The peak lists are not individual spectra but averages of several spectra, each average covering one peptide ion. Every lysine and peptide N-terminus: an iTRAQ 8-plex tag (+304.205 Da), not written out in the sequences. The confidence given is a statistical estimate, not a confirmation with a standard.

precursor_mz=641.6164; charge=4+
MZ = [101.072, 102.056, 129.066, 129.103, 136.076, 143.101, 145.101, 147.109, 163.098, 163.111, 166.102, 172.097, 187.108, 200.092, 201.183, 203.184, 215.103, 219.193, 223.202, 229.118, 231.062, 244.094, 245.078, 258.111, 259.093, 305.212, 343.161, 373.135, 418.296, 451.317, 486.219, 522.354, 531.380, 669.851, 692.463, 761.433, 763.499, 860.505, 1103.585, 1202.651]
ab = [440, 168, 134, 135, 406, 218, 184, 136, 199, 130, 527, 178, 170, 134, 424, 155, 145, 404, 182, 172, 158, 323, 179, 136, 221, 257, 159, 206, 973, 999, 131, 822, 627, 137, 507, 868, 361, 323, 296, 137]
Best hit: LIN(deam)DVQDVLDEQLAGLAK - 99%
PTMs: deamidation on N3 | Elemental formula: C99[13C]14H191N27[15N]2O37 | Bond coverage: 10 of 17 | Protein match: PEP-dependent dihydroxyacetone kinase, dihydroxyacetone-binding subunit DhaK (dhaK, P76015) | Residues: 4-21 | Taxon: Escherichia coli | Stretches of unproven order: N3-D4, Q6-D7, L9-L13, G15-L16
Fragment assignments: y1 +K at 451.317, y2 +A at 522.354, y4 +GL at 692.463, y5 +A at 763.499, b1 +L at 418.296, b2 +I at 531.380, b4 +N(deam)D at 761.433, b5 +V at 860.505, b7 +QD at 1103.585, b8 +V at 1202.651, int(AG) at 129.066, int(DV-CO) at 187.108, int(DV) at 215.103, int(IN(deam)) at 229.118, int(N(deam)D) at 231.062, int(QD) at 244.094, int(DE) at 245.078, int(EQ) at 258.111, int(DVQ) at 343.161, int(DEQ) at 373.135, int(LDEQ) at 486.219, immonium Q at 101.072, immonium E at 102.056, cleaved tag at 305.212

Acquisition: Species: Escherichia coli. Ion dissociation was performed by HCD.